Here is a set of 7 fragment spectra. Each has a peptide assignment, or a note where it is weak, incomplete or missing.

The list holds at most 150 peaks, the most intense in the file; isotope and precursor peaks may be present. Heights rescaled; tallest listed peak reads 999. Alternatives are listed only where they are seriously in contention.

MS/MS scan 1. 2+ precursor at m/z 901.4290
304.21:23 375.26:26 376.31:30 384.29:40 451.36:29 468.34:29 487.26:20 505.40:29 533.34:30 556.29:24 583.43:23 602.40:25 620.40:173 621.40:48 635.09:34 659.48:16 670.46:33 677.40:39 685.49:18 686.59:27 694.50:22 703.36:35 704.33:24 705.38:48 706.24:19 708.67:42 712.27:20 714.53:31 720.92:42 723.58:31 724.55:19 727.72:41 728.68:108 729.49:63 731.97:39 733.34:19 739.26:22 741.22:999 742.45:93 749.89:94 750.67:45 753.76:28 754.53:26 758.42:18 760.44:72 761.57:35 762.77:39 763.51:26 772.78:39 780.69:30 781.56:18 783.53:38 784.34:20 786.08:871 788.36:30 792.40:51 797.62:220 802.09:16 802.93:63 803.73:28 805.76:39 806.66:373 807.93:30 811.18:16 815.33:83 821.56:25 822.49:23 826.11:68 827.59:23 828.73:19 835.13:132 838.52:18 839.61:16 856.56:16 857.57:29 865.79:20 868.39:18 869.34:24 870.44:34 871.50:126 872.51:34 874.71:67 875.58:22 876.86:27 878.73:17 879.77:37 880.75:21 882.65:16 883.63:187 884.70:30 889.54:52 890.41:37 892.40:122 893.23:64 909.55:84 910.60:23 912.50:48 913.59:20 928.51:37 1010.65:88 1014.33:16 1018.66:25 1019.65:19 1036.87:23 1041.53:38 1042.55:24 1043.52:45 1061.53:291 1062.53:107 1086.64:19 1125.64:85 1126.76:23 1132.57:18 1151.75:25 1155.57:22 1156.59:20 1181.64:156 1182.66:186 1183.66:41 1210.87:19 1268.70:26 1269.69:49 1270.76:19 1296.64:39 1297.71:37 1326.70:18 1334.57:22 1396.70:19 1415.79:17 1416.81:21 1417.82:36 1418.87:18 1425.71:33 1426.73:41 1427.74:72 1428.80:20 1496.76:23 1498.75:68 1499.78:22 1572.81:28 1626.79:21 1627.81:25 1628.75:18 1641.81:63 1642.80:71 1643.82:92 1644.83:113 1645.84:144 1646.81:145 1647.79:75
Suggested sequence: (tmtpro)-AEDYEENLQVMR at M+1, probability 35% or (tmtpro)-AEDYEEN(deam)LQVMR, probability 25%
Peak assignments for the first candidate:
ion	m/z
b1	376.31
b2	505.40
y4	533.34
b3-H2O	602.40
b3	620.40
b3 M+1	621.40
y6	760.44
y6 M+1	761.57
b4	783.53
b4 M+1	784.34
y7-H2O	871.50
y7	889.54
y7 M+1	890.41
b5	912.50
b5 M+1	913.59
b6	1041.53
b6 M+1	1042.55
b7	1155.57
b7 M+1	1156.59
y9	1181.64
b8	1268.70
y10	1296.64
y10 M+1	1297.71
y11	1425.71
b11	1626.79
b11 M+1	1627.81

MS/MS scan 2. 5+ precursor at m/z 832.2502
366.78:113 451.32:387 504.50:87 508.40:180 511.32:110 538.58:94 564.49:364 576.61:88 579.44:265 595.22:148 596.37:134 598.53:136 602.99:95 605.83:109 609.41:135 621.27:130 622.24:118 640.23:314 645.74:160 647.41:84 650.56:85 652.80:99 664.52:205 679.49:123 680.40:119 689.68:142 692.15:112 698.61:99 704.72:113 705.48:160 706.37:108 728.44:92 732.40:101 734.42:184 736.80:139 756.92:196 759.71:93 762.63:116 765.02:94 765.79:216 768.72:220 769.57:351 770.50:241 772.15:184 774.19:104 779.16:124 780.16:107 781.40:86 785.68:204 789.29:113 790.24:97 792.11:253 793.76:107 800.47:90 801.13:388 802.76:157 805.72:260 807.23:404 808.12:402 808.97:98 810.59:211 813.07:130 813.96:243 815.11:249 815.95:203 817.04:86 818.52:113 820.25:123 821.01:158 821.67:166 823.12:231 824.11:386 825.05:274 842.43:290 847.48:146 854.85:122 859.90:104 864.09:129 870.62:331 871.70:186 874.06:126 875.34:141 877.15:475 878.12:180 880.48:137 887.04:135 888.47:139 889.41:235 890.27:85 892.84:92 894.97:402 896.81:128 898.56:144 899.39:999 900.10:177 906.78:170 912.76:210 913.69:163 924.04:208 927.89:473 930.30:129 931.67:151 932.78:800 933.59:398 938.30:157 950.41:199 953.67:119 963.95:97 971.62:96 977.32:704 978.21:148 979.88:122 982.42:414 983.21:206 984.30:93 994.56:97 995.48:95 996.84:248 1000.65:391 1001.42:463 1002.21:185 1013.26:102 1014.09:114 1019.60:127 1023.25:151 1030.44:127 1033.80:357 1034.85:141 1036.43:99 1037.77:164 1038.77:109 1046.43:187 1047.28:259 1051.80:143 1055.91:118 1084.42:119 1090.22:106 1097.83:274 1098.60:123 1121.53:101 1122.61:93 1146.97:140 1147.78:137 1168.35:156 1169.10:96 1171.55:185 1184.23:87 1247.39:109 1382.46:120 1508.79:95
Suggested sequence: (tmtpro)-EVQADK(tmtpro)EQSEAELQVAQQEN(deam)HHLNLDLK(tmtpro), probability 40% or (tmtpro)-EVQADK(tmtpro)EQSEAELQVAQQENHHLNLDLK(tmtpro) at M+1, probability 15% or (tmtpro)-EVQADK(tmtpro)EQ(deam)SEAELQVAQQENHHLNLDLK(tmtpro), probability 15% or (tmtpro)-EVQ(deam)ADK(tmtpro)EQSEAELQVAQQENHHLNLDLK(tmtpro), probability 5%
Peak assignments for the first candidate:
ion	m/z
y1	451.32
y2	564.49
y3	679.49
b4	732.40
b5	847.48
b10(2+)	877.15
b12(2+)	977.32
y14(2+)	982.42
b21(3+)	1001.42
y6	1019.60
b13(2+)	1033.80
b14(2+)	1097.83

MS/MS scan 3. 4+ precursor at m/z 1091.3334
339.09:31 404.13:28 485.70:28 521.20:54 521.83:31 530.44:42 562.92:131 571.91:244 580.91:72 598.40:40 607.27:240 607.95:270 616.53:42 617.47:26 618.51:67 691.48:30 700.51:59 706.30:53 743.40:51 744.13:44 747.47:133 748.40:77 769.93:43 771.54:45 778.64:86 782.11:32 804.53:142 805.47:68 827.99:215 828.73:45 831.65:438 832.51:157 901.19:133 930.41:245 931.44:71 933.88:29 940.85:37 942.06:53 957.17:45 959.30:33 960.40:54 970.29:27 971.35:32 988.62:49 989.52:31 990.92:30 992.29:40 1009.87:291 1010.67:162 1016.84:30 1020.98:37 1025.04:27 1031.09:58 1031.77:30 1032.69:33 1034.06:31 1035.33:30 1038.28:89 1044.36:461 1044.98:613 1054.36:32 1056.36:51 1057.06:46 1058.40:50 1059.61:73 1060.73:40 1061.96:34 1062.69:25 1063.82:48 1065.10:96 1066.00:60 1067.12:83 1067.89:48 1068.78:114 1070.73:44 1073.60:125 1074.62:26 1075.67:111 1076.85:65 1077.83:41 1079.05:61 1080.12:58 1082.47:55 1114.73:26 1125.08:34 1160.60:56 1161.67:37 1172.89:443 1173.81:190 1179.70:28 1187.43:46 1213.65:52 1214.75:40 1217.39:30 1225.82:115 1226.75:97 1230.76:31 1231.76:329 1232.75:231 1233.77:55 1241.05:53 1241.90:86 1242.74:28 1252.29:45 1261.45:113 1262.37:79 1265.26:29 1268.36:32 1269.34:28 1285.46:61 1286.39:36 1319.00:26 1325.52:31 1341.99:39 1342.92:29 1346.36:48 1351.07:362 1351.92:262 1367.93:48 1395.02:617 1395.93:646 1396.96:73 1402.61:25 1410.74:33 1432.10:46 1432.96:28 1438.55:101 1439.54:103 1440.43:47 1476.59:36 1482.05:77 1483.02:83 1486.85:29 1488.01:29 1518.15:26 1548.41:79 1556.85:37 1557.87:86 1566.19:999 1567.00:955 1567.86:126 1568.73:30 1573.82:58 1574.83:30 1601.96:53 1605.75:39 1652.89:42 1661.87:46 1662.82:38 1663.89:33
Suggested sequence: (tmtpro)-VTLEGPSATAPASSPGLAK(tmtpro)PQMPPGPC(cam)SPGPLAQ(deam)LQSR, probability 40% or (tmtpro)-VTLEGPSATAPASSPGLAK(tmtpro)PQMPPGPC(cam)SPGPLAQLQ(deam)SR, probability 35% or (tmtpro)-VTLEGPSATAPASSPGLAK(tmtpro)PQMPPGPC(cam)SPGPLAQLQSR at M+1, probability 10% or (tmtpro)-VTLEGPSATAPASSPGLAK(tmtpro)PQ(deam)MPPGPC(cam)SPGPLAQLQSR, probability 5%
Peak assignments for the first candidate:
ion	m/z
b3	618.51
b4	747.47
b4 M+1	748.40
b5	804.53
b5 M+1	805.47
b7	988.62
b7 M+1	989.52
y19(2+)	1009.87
y28(3+)	1044.98
b8	1059.61
b8 M+1	1060.73
b9	1160.60
b9 M+1	1161.67
b19(2+)	1172.89
b10	1231.76
b10 M+1	1232.75
b22(2+)	1351.07
y24(2+)	1395.02
b13	1486.85
b13 M+1	1488.01
y28(2+)	1566.19
b14	1573.82
b14 M+1	1574.83

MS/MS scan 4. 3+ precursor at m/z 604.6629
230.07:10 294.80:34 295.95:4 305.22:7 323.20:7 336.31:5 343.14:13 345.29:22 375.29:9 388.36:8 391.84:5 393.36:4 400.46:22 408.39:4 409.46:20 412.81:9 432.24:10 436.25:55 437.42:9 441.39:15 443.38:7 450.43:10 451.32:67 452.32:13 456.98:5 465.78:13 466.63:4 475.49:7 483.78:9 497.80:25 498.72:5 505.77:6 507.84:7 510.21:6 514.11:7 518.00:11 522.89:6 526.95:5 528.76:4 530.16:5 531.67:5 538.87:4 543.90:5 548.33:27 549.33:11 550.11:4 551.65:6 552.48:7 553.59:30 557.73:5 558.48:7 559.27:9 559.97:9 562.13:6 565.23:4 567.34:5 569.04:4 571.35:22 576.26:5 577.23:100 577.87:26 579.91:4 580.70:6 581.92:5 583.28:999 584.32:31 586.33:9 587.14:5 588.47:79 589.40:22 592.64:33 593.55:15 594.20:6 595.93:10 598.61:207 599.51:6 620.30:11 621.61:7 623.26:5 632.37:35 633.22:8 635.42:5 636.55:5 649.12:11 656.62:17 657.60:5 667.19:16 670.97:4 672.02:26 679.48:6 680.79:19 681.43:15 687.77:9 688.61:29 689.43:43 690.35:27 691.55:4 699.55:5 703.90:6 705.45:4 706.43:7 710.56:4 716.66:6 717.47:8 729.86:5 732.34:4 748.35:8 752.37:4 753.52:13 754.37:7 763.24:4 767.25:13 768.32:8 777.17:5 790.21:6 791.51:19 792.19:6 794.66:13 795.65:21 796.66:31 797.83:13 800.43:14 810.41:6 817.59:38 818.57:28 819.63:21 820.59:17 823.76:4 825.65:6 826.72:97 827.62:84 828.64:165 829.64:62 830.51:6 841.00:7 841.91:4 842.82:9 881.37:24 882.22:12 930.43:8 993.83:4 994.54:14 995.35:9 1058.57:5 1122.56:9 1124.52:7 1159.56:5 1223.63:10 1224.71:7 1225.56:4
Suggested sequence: (tmtpro)-M(ox)PSMNIQ(deam)THK(tmtpro), probability 45% or (tmtpro)-M(ox)PSMNIQTHK(tmtpro) at M+1, probability 25% or (tmtpro)-M(ox)PSMN(deam)IQTHK(tmtpro), probability 15% or (tmtpro)-MPSM(ox)N(deam)IQTHK(tmtpro), probability 5%
Peak assignments for the first candidate:
ion	m/z
y2(2+)	294.80
y3(2+)	345.29
y1	451.32
b6(2+)	497.80
y2-NH3	571.35
y2	588.47
y2 M+1	589.40
precursor-H2O(3+)	598.61
y8(2+)	632.37
y9-H2O(2+)	672.02
y3	689.43
b5	881.37
b5 M+1	882.22

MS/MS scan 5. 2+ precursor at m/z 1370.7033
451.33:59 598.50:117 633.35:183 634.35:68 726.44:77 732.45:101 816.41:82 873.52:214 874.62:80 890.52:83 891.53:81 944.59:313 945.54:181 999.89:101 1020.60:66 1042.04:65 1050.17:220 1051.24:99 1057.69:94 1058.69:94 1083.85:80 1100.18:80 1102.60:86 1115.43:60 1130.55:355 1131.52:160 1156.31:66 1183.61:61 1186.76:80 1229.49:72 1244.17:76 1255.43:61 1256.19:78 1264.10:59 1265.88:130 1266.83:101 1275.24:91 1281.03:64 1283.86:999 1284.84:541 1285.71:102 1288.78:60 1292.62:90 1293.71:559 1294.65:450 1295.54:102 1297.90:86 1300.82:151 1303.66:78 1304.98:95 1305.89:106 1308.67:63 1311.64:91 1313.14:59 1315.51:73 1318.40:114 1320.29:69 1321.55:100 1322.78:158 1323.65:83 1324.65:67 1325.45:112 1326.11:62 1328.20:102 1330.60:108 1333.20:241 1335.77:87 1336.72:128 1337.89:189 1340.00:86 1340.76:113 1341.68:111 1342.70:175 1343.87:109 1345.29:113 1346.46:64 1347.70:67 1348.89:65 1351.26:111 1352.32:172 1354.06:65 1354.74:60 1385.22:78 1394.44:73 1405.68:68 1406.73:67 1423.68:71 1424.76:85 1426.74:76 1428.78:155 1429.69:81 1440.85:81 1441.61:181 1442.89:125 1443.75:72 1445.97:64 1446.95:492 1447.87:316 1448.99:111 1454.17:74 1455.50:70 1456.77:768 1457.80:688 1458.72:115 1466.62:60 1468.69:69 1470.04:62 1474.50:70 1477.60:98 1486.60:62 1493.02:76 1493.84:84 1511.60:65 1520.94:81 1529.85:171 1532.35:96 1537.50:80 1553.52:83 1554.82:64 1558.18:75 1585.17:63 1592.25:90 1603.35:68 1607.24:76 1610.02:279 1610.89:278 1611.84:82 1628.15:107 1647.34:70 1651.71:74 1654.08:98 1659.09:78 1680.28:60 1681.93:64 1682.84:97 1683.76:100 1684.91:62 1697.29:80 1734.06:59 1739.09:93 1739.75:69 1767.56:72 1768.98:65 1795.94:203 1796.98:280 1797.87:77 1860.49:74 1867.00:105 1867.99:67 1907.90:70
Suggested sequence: (tmtpro)-FGC(cam)FQ(deam)WYYPELAFQFK(tmtpro), probability 55% or (tmtpro)-FGC(cam)FQWYYPELAFQFK(tmtpro) at M+1, probability 35%
Peak assignments for the first candidate:
ion	m/z
y1	451.33
y2	598.50
y3	726.44
b4	816.41
y4	873.52
y4 M+1	874.62
y5	944.59
y6	1057.69
y7	1186.76
y8	1283.86
y8 M+1	1284.84
y9	1446.95
y9 M+1	1447.87
b9	1554.82
y10	1610.02
y10 M+1	1610.89
y11	1795.94
b11	1796.98
b11 M+1	1797.87

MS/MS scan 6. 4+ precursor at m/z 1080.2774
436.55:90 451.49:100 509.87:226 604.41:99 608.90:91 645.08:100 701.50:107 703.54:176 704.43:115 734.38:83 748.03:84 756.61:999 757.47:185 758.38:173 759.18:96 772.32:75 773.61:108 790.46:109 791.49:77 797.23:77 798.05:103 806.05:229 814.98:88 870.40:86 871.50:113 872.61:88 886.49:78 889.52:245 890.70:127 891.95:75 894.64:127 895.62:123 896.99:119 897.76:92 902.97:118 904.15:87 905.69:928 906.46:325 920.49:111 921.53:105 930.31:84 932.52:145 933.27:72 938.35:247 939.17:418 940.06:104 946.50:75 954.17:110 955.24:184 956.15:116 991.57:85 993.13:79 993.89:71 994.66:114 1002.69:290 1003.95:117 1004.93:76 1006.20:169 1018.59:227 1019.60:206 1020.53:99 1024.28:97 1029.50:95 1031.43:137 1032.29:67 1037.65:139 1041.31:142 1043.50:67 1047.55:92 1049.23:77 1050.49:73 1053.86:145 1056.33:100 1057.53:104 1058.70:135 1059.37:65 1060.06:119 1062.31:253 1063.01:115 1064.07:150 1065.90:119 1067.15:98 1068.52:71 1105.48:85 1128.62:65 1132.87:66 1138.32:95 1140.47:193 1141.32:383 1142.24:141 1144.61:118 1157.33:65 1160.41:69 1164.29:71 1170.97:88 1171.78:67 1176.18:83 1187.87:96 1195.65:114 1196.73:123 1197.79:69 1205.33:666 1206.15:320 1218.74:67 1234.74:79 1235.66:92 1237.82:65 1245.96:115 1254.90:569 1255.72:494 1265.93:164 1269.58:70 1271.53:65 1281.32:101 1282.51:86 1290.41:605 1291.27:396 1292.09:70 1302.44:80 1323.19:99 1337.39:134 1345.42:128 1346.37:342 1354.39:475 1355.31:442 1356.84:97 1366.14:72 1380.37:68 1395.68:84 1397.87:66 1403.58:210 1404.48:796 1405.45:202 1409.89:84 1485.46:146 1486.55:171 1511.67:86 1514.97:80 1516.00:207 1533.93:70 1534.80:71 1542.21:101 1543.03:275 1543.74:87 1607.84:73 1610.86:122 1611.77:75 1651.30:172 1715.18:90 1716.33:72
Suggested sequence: (tmtpro)-LGEVSVESENYVQAVEEFQSC(cam)LNLQEQYLEAHDR at M+1, probability 85%
Modified residues: a TMTpro tag on the N-terminus and carbamidomethylation on C21; Explained intensity: 30%; Bond coverage: 16 of 33
Peak assignments:
ion	m/z
b3	604.41
b4	703.54
b11(2+)	756.61
b5	790.46
b6-H2O	871.50
y7-NH3	886.49
b6	889.52
b6 M+1	890.70
b14(2+)	905.69
b7	1018.59
y8	1031.43
y8 M+1	1032.29
b8	1105.48
y18(2+)	1140.47
y9	1160.41
y19(2+)	1205.33
b9	1234.74
y20(2+)	1254.90
y10-NH3	1271.53
y21(2+)	1290.41
b21(2+) or y22-H2O(2+)	1345.42
y22(2+)	1354.39
y23(2+)	1403.58
y24(2+)	1485.46
b11	1511.67
y25(2+)	1542.21
b12	1610.86

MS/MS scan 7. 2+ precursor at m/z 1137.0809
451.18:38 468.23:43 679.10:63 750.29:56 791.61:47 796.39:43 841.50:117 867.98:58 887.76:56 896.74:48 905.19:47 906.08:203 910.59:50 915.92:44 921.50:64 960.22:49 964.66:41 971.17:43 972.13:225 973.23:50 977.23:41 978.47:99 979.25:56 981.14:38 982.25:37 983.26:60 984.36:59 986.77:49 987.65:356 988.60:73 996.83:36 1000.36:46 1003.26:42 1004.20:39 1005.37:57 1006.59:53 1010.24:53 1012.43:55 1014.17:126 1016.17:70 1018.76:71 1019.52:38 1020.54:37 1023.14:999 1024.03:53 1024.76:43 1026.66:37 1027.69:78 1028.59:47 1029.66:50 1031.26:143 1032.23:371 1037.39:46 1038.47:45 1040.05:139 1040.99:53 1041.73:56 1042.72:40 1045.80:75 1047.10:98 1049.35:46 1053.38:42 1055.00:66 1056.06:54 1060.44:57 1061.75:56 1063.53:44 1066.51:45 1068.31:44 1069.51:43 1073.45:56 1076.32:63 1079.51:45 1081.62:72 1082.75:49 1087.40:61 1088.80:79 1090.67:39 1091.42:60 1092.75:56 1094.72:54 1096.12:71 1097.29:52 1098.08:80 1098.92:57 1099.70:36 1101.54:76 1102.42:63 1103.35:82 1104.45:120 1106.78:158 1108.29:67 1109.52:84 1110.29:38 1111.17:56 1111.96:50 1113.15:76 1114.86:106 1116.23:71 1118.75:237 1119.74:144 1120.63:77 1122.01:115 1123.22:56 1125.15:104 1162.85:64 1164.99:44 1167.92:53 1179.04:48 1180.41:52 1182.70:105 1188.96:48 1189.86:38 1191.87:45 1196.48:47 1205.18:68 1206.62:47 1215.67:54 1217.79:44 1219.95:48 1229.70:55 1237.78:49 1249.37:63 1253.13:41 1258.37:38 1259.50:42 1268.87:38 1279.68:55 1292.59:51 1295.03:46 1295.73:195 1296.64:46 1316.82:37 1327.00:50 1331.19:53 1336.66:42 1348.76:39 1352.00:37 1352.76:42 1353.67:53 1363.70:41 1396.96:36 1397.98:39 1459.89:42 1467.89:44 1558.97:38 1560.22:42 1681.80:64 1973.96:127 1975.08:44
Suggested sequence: (tmtpro)-YTLNDTGLLGDDVEYAPL, probability 90%
Modified residues: a TMTpro tag on the N-terminus; Explained intensity: 9%; Bond coverage: 9 of 17
Peak assignments:
ion	m/z
b1	468.23
b4	796.39
y8	921.50
y9	978.47
b6	1012.43
b8	1182.70
b9	1295.73
b9 M+1	1296.64
b10	1352.76
b11	1467.89
b13	1681.80
b15	1973.96
b15 M+1	1975.08

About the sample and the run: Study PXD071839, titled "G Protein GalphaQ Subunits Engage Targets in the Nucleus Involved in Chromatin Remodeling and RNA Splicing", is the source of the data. organism=Homo sapiens. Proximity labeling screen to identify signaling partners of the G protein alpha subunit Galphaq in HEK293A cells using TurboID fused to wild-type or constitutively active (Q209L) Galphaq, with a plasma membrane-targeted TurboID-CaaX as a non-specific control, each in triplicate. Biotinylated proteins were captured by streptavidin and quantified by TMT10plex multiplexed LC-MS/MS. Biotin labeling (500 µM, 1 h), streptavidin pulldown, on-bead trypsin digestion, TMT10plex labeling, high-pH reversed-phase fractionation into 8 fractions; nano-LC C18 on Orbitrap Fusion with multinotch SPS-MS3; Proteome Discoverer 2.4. Recorded for this sample: strain: HEK293A; material: cells; extract: streptavidin pulldown of biotinylated proteins; multiplexed conditions: Galphaq(Q209L)-TurboID, Galphaq(wild type)-TurboID, TurboID-CaaX control. Protein digestion was performed with trypsin. Fragmentation was carried out by CID, with Orbitrap Fusion as the instrument. The fragment scans are low resolution (about ±0.5 m/z).